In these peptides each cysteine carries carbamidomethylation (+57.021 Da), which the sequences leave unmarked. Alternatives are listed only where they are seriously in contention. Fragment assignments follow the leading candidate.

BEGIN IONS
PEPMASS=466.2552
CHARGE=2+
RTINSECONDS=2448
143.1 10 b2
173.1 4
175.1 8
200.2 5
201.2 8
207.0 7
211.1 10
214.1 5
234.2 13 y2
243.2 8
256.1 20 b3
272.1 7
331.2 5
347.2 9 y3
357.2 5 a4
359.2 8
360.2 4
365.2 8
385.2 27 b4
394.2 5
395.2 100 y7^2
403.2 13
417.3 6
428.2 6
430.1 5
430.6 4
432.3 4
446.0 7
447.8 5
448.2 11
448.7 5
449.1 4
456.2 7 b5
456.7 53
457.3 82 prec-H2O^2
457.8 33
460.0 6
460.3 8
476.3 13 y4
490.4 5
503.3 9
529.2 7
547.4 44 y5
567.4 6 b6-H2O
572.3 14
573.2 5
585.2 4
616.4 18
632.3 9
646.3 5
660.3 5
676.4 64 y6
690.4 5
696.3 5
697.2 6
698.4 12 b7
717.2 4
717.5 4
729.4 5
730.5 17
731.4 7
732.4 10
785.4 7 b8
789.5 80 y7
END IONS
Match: AALEAEISK (confident, 99%)
Mods: none; Molecular formula: C40H70N10O15; Calculated mass: 930.5022 Da; Intensity explained: 55%; Bonds covered: 7 of 8; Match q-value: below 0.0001; From protein: Calmodulin (AB1Y20_003034, A0AB34JAQ5); Protein positions: 1892-1900; Neutral mass: 930.496 Da; Order not shown by the fragments: none

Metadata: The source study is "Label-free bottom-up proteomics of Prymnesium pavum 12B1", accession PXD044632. The sample was prepared from Prymnesium parvum. Conditions of this sample: strain: 12B1; material: lyophilized cell pellet; extract: tryptic peptides (urea/SDS lysate). Protein cleavage by trypsin. Mass spectrometer Orbitrap Fusion, fragmentation CID. Fragments were measured at unit resolution, so match them within 0.5 m/z.